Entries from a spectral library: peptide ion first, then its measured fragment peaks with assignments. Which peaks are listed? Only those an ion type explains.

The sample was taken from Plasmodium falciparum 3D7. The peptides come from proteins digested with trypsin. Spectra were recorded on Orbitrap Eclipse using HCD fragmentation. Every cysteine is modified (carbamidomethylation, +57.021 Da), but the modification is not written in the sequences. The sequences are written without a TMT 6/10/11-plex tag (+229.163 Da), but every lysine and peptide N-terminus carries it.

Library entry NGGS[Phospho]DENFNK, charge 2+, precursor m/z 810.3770
(230.170,100%) = intact tag
(316.218,6%) = a1
(344.213,18%) = b1
(376.276,22%) = y1
(401.235,7%) = b2
(430.262,3%) = a3
(458.256,7%) = b3
(490.319,13%) = y2
(527.278,7%) = b4-H3PO4
(637.387,8%) = y3
(642.305,18%) = b5-H3PO4
(751.430,6%) = y4
(761.389,25%) = precursor-H3PO4^2+
(771.348,4%) = b6-H3PO4
(862.462,4%) = y5-H2O
(880.472,9%) = y5
(885.391,7%) = b7-H3PO4
(995.499,3%) = y6
(1032.458,4%) = b8-H3PO4
(1146.500,4%) = b9-H3PO4
(1178.563,4%) = y9-H3PO4
Certainty: 99%

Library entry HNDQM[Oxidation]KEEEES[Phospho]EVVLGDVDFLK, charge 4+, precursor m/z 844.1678
(110.071,12%) = immonium H
(120.081,16%) = immonium F
(215.102,5%) = internal-DV
(230.170,100%) = intact tag
(286.140,13%) = internal-LGD
(298.653,5%) = b3^2+
(362.682,7%) = b4^2+
(367.229,10%) = b1
(376.276,92%) = y1
(489.360,50%) = y2
(496.250,7%) = b8^3+
(539.265,7%) = b9^3+
(582.278,6%) = b10^3+
(596.299,18%) = b3
(636.428,35%) = y3
(679.349,6%) = b7^2+
(743.873,8%) = b8^2+
(751.456,40%) = y4
(808.393,12%) = b9^2+
(850.523,7%) = y5
(872.916,10%) = b10^2+
(907.423,9%) = b11-H3PO4^2+
(965.549,7%) = y6
(971.946,27%) = b12-H3PO4^2+
(1021.481,12%) = b13-H3PO4^2+
(1022.572,22%) = y7
(1135.656,10%) = y8
Certainty: 99%

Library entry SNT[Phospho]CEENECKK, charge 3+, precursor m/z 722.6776
(230.170,100%) = intact tag
(289.207,5%) = a1
(317.202,11%) = b1
(376.276,25%) = y1
(403.250,4%) = a2
(431.245,10%) = b2
(447.286,5%) = y3^2+
(502.800,3%) = y4-H2O^2+
(514.283,17%) = b3-H3PO4
(568.829,6%) = y5^2+
(690.019,14%) = precursor-H3PO4^3+
(733.534,5%) = y2
(777.887,5%) = y8^2+
(778.388,5%) = y8^2+ M+1
(803.357,3%) = b5-H3PO4
(893.565,3%) = y3
Certainty: 99%